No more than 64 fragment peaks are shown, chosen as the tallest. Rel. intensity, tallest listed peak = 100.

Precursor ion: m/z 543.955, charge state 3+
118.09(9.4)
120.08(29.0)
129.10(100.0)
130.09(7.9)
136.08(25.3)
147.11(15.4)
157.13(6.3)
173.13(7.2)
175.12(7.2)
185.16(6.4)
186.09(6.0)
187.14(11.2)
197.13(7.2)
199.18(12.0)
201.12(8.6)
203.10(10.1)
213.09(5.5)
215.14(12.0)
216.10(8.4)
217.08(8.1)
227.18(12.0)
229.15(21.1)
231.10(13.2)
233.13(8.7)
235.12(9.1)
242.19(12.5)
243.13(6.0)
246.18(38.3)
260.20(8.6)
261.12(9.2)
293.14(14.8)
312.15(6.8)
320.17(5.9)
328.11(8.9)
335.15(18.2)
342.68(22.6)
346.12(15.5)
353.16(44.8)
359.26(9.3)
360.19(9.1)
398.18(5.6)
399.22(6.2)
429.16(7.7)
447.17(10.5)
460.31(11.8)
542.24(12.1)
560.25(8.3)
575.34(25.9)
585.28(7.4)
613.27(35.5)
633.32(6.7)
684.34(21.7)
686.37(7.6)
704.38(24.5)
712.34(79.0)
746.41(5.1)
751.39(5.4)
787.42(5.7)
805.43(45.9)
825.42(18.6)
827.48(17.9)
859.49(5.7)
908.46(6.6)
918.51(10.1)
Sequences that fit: {"SQHPYVLTEDTLKV": "near certain"}
PTMs: none
Elemental formula: C73H116N18O24
Calculated monoisotopic mass: 1628.8410 Da
Explained intensity: 64%
Source protein: Collagen alpha-3(VI) chain (COL6A3, P12111)
Location: 1919-1932
Fragment annotation:
118.09: y1
136.08: Imm-Y
187.14: internal LT-CO
197.13: internal LT-H2O
203.10: internal TE-CO
213.09: internal TE-H2O
215.14: internal LT
216.10: b2
217.08: internal DT
229.15: y2-NH3
231.10: internal TE
233.13: internal PY-CO
235.12: internal HP
242.19: internal LK
246.18: y2
261.12: internal PY
328.11: internal TED-H2O
335.15: b3-H2O
346.12: internal TED
353.16: b3
359.26: y3
360.19: internal PYV
398.18: internal HPY
447.17: internal TEDT
460.31: y4
575.34: y5
585.28: a5
613.27: b5
684.34: a6
686.37: y6-H2O
704.38: y6
712.34: b6
787.42: y7-H2O
805.43: y7
825.42: b7
908.46: b8-H2O
918.51: y8

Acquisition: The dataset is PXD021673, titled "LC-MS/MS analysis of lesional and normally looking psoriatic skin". Organism: Homo sapiens. Recorded for this sample: material: healthy skin; clinical group: healthy volunteer. Peptides were produced with trypsin as the protease. Fragment spectra were generated by HCD and measured on Q Exactive.